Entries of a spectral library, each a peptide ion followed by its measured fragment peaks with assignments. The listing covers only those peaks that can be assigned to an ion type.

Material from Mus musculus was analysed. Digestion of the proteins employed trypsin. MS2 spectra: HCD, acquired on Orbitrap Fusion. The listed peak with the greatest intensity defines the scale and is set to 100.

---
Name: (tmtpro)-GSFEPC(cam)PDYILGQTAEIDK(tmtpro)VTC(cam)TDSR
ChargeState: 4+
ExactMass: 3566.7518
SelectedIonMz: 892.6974
peak_list:
  725.377: 100  # b4
  1049.538: 42  # y16++
  992.995: 42  # y15++
  982.460: 37  # b6
  213.087: 28  # int(PD)
  262.151: 26  # y2
  258.090: 21  # int(PC(cam))
  136.076: 19  # imm Y
  376.150: 19  # int(PDY)
  596.336: 18  # b3
  697.384: 17  # a4
  900.456: 17  # y13++
  470.168: 13  # int(PC(cam)PD)
  230.095: 12  # int(PC(cam)-CO)
  1194.544: 11  # b8
  849.932: 11  # y12++
  449.268: 10  # b2
  739.301: 10  # y6
  635.841: 10  # y8++
  305.215: 9  # intact tag
  954.464: 8  # a6
  814.416: 8  # y11++
  964.454: 7  # b6-H2O
  1106.084: 7  # y17++
  955.973: 7  # y14-NH3++
  1187.614: 7  # y18++
  175.119: 7  # y1
  602.316: 7  # int(PDYIL)
  1041.033: 6  # y16-NH3++
  838.377: 6  # y7
  693.351: 5  # y9++
  489.236: 5  # int(PDYI)
Certainty: almost certain, 99%

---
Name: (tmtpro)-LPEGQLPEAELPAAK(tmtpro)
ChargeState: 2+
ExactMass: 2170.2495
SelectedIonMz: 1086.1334
peak_list:
  418.300: 100  # b1
  690.448: 80  # y4
  390.305: 30  # a1
  942.560: 29  # b6
  451.321: 27  # y1
  1230.708: 27  # y9 isotope
  1229.707: 26  # y9
  829.477: 25  # b5
  305.215: 25  # intact tag
  803.532: 16  # y5
  522.358: 14  # y2
  644.396: 13  # b3
  412.183: 11  # int(PEGQ)
  525.268: 9  # int(PEGQL)
  298.140: 9  # int(PEA)
  227.103: 9  # int(PE)
  540.267: 7  # int(PEAEL)
  701.416: 7  # b4
  427.183: 7  # int(PEAE)
  1368.729: 6  # b10
  801.482: 6  # a5
  284.124: 6  # int(PEG)
  593.396: 5  # y3
  1003.606: 5  # y7
  932.574: 5  # y6
  1168.657: 4  # b8
  199.108: 4  # int(PE-CO)
Certainty: almost certain, 99%

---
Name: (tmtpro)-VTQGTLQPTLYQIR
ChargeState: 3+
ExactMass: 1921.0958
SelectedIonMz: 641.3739
peak_list:
  890.511: 100  # y7
  791.461: 31  # b5
  404.284: 29  # b1
  136.076: 25  # imm Y
  793.458: 23  # y6
  305.216: 21  # intact tag
  773.451: 20  # b5-H2O
  175.119: 20  # y1
  505.333: 20  # b2
  633.391: 19  # b3
  690.414: 18  # b4
  1018.572: 17  # y8
  579.327: 13  # y4
  692.413: 12  # y5
  1001.546: 11  # y8-NH3
  763.464: 10  # a5
  101.071: 10  # imm Q
  416.264: 8  # y3
  242.150: 8  # int(LQ)
  181.098: 7  # int(PT-H2O)
  872.504: 7  # y7-H2O
  199.107: 6  # int(PT)
  904.554: 6  # b6
Certainty: almost certain, 99%

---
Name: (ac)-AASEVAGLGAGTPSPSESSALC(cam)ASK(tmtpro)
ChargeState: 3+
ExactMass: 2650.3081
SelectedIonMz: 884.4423
peak_list:
  401.168: 100  # b4
  500.237: 96  # b5
  451.323: 89  # y1
  769.422: 85  # y4
  538.354: 78  # y2
  383.158: 73  # b4-H2O
  812.915: 54  # y13++
  628.297: 46  # b7
  571.275: 43  # b6
  609.392: 42  # y3
  882.507: 33  # y5
  953.544: 31  # y6
  254.113: 30  # b3-H2O
  185.092: 28  # b2
  305.215: 27  # intact tag
  798.401: 24  # b9
  720.876: 16  # y11++
  217.083: 14  # int(SE)
Certainty: almost certain, 99%

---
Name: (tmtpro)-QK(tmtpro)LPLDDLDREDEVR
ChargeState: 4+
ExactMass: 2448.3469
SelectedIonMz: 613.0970
peak_list:
  274.188: 100  # y2
  175.119: 96  # y1
  516.763: 70  # y8++ isotope
  402.205: 66  # y6++
  573.776: 66  # y9++
  516.260: 55  # y8++
  683.383: 55  # b12+++ isotope
  726.066: 53  # b13+++
  305.216: 44  # intact tag
  433.295: 42  # b2++
  489.836: 39  # b3++
  709.929: 35  # b7++
  403.231: 34  # y3
  683.047: 28  # b12+++
  158.092: 23  # y1-NH3
  1244.538: 21  # y10-NH3
Certainty: almost certain, 99%

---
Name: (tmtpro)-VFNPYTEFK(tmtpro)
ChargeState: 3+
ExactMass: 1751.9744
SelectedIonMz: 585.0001
peak_list:
  665.399: 100  # b3
  451.324: 33  # y1
  404.286: 27  # b1
  598.393: 26  # y2
  551.356: 24  # b2
  828.485: 19  # y4
  120.081: 14  # imm F
  233.130: 12  # int(PY-CO)
  727.436: 11  # y3
  344.163: 11  # int(PYT-H2O)
  637.404: 8  # a3
  305.217: 6  # intact tag
  376.291: 5  # a1
  262.120: 4  # int(FN)
  709.426: 4  # y3-H2O
  203.104: 3  # int(TE-CO)
  231.099: 3  # int(TE)
  136.077: 3  # imm Y
  362.174: 3  # int(PYT)
  261.125: 2  # int(PY)
  523.361: 2  # a2
  925.516: 2  # b5
  991.548: 2  # y5
  973.537: 2  # y5-H2O
  897.523: 2  # a5
  299.700: 2  # y2++
  265.120: 1  # int(YT)
  810.475: 1  # y4-H2O
  102.056: 1  # imm E
  535.801: 1  # y6-H2O++
Certainty: almost certain, 99%